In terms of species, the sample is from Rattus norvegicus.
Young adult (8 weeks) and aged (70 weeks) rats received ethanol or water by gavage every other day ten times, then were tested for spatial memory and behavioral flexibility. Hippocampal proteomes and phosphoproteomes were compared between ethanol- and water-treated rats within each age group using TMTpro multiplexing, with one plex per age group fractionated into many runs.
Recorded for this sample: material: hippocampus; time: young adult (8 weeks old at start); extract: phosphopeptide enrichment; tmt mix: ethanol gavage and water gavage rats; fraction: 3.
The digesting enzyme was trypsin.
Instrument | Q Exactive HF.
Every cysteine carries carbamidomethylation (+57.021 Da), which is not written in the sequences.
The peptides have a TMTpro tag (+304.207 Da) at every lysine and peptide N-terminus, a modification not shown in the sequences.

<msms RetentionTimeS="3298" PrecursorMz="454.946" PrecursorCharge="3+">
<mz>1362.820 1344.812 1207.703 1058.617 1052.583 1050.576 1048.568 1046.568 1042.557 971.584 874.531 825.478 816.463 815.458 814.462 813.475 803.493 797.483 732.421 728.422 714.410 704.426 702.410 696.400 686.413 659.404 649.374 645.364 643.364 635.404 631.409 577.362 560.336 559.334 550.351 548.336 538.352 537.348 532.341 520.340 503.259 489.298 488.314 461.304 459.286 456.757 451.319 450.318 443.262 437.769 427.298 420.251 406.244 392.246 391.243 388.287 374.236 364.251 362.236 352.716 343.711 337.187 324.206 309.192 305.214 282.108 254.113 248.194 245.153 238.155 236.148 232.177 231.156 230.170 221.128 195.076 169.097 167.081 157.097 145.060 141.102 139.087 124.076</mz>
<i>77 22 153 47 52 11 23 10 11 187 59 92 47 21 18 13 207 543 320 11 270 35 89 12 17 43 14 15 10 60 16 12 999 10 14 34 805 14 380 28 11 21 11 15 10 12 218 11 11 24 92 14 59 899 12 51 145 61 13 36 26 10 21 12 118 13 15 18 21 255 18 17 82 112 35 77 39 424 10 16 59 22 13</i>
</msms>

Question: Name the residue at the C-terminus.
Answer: Lysine, i.e. K.

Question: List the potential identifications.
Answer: SPASPAPK, probability 0.98

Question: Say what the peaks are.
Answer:
305.214  tag ion
364.251  a1
392.246  b1
437.769  y6^2
451.319  y1
461.304  a2
489.298  b2
532.341  a3
560.336  b3
803.493  y5
815.458  b6
874.531  y6
971.584  y7
1362.820  prec

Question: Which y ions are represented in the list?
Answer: y1, y5, y6 and y7.

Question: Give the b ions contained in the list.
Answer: b1, b2, b3 and b6.